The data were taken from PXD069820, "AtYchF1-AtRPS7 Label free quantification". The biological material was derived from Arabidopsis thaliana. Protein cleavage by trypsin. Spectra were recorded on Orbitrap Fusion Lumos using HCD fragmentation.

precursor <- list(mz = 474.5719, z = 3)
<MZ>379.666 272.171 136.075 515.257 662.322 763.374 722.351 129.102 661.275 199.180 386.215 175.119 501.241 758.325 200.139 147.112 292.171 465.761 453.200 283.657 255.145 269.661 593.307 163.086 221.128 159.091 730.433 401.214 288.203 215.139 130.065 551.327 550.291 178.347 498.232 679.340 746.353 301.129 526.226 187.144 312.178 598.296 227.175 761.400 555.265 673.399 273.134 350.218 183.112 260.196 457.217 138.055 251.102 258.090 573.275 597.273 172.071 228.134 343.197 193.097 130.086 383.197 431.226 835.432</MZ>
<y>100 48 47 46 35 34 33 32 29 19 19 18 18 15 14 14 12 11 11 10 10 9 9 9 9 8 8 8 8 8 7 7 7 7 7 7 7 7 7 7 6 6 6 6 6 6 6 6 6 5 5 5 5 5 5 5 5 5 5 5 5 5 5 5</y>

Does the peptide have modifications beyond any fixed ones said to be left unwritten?
Negative.

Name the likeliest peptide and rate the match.
- VKNWMTFNEPR (0.99)

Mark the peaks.
y2 = 272.171, y4 = 515.257, y5 = 662.322, y6 = 763.374, y1 = 175.119, y2-NH3 = 255.145, Imm-W = 159.091, y3 = 401.214, y4-NH3 = 498.232, y6-NH3 = 746.353

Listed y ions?
y1, y2, y3, y4, y5 and y6.

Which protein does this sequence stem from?
Beta-glucosidase 43 (BGLU43, Q9LV34), residues 186 to 196; the same sequence is also encoded elsewhere (other genes: 8).